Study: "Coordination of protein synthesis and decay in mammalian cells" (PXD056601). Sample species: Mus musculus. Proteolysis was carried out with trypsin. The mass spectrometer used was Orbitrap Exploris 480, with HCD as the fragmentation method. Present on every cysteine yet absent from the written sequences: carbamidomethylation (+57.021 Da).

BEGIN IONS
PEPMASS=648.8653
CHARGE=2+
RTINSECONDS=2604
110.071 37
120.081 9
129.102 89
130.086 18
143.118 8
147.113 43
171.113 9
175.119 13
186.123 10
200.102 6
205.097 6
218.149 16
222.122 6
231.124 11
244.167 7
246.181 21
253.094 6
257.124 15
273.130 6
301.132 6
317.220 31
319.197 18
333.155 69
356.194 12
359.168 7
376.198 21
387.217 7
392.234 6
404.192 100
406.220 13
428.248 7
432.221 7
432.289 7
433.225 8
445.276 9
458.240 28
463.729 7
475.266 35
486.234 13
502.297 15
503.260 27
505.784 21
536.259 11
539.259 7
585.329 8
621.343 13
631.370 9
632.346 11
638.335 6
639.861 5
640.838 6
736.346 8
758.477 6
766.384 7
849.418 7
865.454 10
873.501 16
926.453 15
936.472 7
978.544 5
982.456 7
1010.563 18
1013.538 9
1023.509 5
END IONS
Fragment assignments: y1 (147.113); y2 (218.149); y3 (319.197); y7 (758.477); y8 (873.501); y9 (1010.563); y9^2 (505.784); b5 (539.259); b6 (638.335); b7 (766.384); b8 (865.454); b8^2 (433.225); b9 (978.544); y1-H2O (129.102); y1-NH3 (130.086); y8-H2O^2 (428.248); b4-H2O (406.220); precursor-H2O^2 (639.861); imm H (110.071)
Peptide candidates: {"TGKHDVQVLTAK": 0.99}
Molecular formula: C56H97N17O18
Calculated monoisotopic mass: 1295.7197 Da
Precursor mass error: -2.9 ppm
Backbone bonds with an ion: 9 of 11
Protein: Chondroitin sulfate proteoglycan 4 (Cspg4, Q8VHY0)
Residues: 2257-2268
Measured neutral mass: 1295.716 Da